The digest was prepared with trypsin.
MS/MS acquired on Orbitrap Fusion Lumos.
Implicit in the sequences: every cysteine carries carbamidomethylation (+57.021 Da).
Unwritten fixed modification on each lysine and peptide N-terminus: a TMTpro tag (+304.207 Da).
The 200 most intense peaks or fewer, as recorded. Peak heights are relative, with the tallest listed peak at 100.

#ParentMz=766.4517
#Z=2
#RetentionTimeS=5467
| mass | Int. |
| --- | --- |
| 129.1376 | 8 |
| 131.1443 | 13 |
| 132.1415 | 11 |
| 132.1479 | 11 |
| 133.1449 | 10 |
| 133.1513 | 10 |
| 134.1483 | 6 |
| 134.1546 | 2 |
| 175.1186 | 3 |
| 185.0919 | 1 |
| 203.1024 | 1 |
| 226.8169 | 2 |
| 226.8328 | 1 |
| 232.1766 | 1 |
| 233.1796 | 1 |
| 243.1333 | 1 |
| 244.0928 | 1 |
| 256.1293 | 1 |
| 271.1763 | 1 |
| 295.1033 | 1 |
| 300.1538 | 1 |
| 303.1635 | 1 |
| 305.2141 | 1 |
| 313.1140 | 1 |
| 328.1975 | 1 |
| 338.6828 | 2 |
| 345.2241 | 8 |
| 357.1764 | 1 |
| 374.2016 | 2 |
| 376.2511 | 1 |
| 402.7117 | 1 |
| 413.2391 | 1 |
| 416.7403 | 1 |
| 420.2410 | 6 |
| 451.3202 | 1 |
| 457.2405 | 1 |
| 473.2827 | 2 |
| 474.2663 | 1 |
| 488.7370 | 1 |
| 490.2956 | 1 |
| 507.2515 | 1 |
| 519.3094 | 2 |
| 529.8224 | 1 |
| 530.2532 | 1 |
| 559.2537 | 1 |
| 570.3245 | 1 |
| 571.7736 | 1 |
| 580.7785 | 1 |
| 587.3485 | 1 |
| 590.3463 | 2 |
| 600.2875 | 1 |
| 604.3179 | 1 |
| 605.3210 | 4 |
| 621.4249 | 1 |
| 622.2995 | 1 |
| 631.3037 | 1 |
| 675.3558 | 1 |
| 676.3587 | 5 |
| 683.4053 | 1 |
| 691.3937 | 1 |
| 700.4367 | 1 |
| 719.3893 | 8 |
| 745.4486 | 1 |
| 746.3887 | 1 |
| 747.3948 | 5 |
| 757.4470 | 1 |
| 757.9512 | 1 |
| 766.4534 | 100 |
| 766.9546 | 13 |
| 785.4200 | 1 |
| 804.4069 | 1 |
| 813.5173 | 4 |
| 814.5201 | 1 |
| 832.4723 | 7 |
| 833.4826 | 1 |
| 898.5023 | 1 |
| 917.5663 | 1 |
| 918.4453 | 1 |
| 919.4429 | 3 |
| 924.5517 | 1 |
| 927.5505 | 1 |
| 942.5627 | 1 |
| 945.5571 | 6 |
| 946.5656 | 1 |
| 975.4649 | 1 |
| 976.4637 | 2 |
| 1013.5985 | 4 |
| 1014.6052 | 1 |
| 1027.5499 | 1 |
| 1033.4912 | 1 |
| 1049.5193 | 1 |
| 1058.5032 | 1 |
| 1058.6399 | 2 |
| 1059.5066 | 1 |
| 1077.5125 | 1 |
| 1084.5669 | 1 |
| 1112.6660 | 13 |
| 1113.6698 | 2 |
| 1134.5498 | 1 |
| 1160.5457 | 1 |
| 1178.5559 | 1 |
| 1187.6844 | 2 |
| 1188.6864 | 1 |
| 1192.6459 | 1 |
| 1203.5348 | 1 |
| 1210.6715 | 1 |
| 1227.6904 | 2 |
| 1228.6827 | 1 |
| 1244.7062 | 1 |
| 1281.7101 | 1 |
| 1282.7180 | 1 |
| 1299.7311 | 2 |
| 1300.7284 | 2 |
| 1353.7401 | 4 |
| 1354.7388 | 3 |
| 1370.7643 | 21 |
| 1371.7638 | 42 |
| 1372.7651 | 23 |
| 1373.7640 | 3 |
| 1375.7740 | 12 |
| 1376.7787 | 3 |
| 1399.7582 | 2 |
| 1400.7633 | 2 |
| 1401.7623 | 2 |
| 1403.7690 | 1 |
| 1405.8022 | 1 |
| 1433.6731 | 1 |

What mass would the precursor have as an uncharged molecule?
(m/z − 1.00728) × 2 = 1530.889 Da.

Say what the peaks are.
{"175.1186": "y1 +R", "345.2241": "y3 +GL", "474.2663": "y4 +E", "587.3485": "y5 +L", "700.4367": "y6 +L", "813.5173": "y7 +I", "942.5627": "y8 +E", "1013.5985": "y9 +A", "1112.6660": "y10 +V", "420.2410": "b1 +D", "519.3094": "b2 +V", "590.3463": "b3 +A", "719.3893": "b4 +E", "832.4723": "b5 +I", "945.5571": "b6 +L", "1058.6399": "b7 +L", "1187.6844": "b8 +E", "1244.7062": "b9 +G", "271.1763": "y2-NH3", "328.1975": "y3-NH3", "457.2405": "y4-NH3", "570.3245": "y5-NH3", "683.4053": "y6-NH3", "924.5517": "y8-H2O", "927.5505": "b6-H2O", "691.3937": "a4", "917.5663": "a6", "757.4470": "precursor-H2O++", "766.4534": "precursor++", "300.1538": "VAE internal", "413.2391": "VAEI internal", "305.2141": "intact tag", "129.1376": "tag reporter", "131.1443": "tag reporter", "132.1415": "tag reporter", "132.1479": "tag reporter", "133.1449": "tag reporter", "133.1513": "tag reporter", "134.1483": "tag reporter", "134.1546": "tag reporter", "757.9512": "precursor-H2O++ 13C", "766.9546": "precursor++ 13C", "814.5201": "y7 13C", "833.4826": "b5 13C", "946.5656": "b6 13C", "1014.6052": "y9 13C", "1113.6698": "y10 13C", "1188.6864": "b8 13C"}

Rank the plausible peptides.
DVAEILLEGLR, probability 0.99

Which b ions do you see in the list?
b1, b2, b3, b4, b5, b6, b7, b8 and b9.